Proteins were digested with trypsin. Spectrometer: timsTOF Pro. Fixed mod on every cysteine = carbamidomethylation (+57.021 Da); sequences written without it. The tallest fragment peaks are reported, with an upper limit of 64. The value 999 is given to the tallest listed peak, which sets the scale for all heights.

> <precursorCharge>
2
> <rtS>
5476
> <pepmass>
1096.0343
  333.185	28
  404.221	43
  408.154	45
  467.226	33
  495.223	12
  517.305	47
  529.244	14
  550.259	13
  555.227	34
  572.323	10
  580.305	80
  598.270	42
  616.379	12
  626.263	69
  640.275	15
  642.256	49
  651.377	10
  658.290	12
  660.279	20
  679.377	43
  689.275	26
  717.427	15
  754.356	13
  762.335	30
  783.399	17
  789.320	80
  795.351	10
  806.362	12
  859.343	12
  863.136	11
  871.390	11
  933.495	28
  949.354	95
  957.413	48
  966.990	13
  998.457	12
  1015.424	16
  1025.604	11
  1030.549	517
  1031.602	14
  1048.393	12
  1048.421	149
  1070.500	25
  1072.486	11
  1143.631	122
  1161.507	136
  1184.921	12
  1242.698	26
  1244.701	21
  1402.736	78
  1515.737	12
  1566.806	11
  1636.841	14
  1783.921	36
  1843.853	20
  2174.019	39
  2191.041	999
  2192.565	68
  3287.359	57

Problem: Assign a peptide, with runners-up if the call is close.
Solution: {"MEFFAYCVLPSETVLAASR": 0.99}

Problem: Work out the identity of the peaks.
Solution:
| m/z | ion |
|---|---|
| 2191.04 | precursor |
| 1030.55 | y10 |
| 1048.42 | b8 |
| 1161.51 | b9 |
| 1143.63 | y11 |
| 949.35 | b7 |
| 789.32 | b6 |
| 1402.74 | y13 |
| 626.26 | b5 |
| 517.31 | y5 |
| 408.15 | b3 |
| 404.22 | y4 |
| 598.27 | a5 |
| 1783.92 | y16 |
| 555.23 | b4 |
| 333.19 | y3 |
| 933.50 | y9 |
| 1242.70 | y12 |
| 783.40 | y14++ |
| 717.43 | y7 |
| 529.24 | FFAY internal |
| 1636.84 | y15 |
| 495.22 | EFFA internal |
| 616.38 | y6 |
| 572.32 | y11++ |

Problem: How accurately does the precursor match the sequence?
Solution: By calculation the m/z is 1096.0318, which means an error of +2.3 ppm.